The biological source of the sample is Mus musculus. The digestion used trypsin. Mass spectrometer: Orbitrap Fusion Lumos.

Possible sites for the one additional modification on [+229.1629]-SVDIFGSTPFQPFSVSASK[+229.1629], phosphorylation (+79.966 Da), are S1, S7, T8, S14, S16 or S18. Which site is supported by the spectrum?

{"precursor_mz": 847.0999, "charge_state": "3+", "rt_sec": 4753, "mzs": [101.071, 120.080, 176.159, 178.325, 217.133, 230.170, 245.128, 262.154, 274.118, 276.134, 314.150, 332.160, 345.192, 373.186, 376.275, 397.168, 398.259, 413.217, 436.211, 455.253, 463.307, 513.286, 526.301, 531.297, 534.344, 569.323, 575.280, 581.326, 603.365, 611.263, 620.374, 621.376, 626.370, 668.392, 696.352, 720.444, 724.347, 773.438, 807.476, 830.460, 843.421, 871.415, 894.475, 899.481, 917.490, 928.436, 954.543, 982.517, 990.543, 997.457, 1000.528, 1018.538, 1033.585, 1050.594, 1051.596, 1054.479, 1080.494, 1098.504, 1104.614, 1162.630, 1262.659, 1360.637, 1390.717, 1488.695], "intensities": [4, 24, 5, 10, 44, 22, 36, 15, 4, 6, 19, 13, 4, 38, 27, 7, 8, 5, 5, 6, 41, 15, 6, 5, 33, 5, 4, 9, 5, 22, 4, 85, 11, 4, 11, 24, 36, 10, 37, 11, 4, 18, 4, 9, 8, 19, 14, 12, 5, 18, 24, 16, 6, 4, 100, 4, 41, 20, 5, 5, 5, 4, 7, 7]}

The modification resides on S1; written in full, [+229.1629]-S[+79.9663]VDIFGSTPFQPFSVSASK[+229.1629]. The observation of b3 at 611.263, b4 at 724.347 and b6 at 928.436 is consistent with S1 and inconsistent with S7. b3 at 611.263, b4 at 724.347 and b6 at 928.436 can be explained by S1 but not by T8. Placement on S1 fits b4 at 724.347, y6 at 807.476 and y8 at 1051.596; placement on S14 does not.

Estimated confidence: high
Assignments:
y8: 1051.596
y4: 621.376
int PF-CO: 217.133
y2: 463.307
int PFQ: 373.186
y6: 807.476
b4: 724.347
int PF: 245.128
y3: 534.344
y1: 376.275
F immonium: 120.080
y5: 720.444
cleaved tag: 230.170
b3: 611.263
b8-H2O: 1098.504
b6: 928.436
int PFS-H2O: 314.150
b5: 871.415
b7-H2O: 997.457
b8-H3PO4: 1018.538
b3-H3PO4: 513.286
y7: 954.543
int PFS: 332.160
b4-H3PO4: 626.370
a4: 696.352
b6-H3PO4: 830.460
b5-H3PO4: 773.438
y9-H2O(2+): 581.326
b2-H3PO4: 398.259
b7-H3PO4: 917.490
b11-H3PO4: 1390.717
b1: 397.168
b11: 1488.695
y8(2+): 526.301
y8-H2O: 1033.585
int FQ: 276.134
y9-NH3: 1162.630
b10-H3PO4: 1262.659
y4-H2O: 603.365
Q immonium: 101.071
b10: 1360.637
a5: 843.421